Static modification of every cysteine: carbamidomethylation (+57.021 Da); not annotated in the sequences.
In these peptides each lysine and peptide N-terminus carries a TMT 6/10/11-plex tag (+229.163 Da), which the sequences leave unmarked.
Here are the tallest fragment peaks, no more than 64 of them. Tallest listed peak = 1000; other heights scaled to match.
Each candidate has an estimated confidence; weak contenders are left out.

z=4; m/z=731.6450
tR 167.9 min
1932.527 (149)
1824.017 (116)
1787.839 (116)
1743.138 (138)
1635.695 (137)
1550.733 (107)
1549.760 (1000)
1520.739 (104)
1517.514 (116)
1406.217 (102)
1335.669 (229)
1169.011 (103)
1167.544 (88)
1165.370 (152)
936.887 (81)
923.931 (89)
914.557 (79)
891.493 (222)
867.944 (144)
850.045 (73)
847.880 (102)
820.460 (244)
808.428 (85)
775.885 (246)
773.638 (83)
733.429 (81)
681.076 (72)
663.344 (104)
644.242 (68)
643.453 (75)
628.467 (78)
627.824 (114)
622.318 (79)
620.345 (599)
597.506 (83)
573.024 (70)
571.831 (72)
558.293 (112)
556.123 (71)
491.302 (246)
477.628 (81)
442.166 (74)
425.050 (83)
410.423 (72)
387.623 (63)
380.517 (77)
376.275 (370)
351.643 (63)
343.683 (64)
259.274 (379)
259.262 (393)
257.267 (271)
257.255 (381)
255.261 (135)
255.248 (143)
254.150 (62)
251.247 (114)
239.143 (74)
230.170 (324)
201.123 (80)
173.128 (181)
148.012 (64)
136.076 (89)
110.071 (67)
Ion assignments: 376.275: y1 +K; 491.302: y2 +D; 620.345: y3 +E; 733.429: y4 +I; 820.460: y5 +S; 891.493: y6 +A; 1335.669: b7; 1549.760: b9 +VD; 230.170: tag ion
Candidate: TKECENDVDIASIVASIEDK
Probability correct: 0.90
Could also be: none
Modified residues: only the fixed ones | Elemental formula: C116[13C]12H214N27[15N]3O44S | Mass error: +1.5 ppm | Protein match: Vitellogenin domain-containing protein (MGAL_10B076141, A0A8B6HLJ4) | Protein positions: 455-474 | Organism: Mytilus galloprovincialis

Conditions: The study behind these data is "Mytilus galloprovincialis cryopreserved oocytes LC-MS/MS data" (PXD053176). The sample originates from Mytilus galloprovincialis. Recorded for this sample: material: oocytes; multiplexed conditions: seawater control, DMSO 1.5 M, ethylene glycol 1.5 M, each cryoprotectant with flash freezing or monitored slow freezing; fraction: 5. The proteins underwent trypsin digestion. Instrument | LTQ Orbitrap Elite.